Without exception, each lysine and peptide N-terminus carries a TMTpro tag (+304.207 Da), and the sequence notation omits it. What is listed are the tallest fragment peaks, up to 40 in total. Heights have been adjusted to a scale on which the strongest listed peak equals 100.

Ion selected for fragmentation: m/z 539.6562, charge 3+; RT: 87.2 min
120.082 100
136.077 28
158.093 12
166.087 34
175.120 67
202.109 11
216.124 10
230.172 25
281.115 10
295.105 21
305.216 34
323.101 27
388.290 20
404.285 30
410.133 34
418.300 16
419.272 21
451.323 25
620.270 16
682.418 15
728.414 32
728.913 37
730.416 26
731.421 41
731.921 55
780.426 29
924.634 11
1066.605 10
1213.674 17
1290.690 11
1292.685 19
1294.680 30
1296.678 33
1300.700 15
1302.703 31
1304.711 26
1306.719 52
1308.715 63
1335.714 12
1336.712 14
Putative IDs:
1) VFNDMKVR - near certain, 98%
Modified residues: only the fixed ones
Formula: C60[13C]14H123N15[15N]4O18S
Calculated mass: 1615.9365 Da
Intensity explained: 29%
Bond coverage: 4 of 7
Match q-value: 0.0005
Observed mass: 1615.947 Da
Order not fixed by the main ion series: N3-D4, M5-V7
Annotated peaks: 120.082 = imm F; 158.093 = y1-NH3; 175.120 = y1; 305.216 = cleaved tag; 404.285 = b1; 419.272 = y4(2+); 780.426 = b4; 1066.605 = y6; 1213.674 = y7

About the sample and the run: The sample comes from Mus musculus. Conditions of this sample: run type: fraction series; material: hippocampus; fraction: 20. Proteins were subjected to digestion with trypsin. Recorded with HCD fragmentation (instrument: Orbitrap Exploris 480).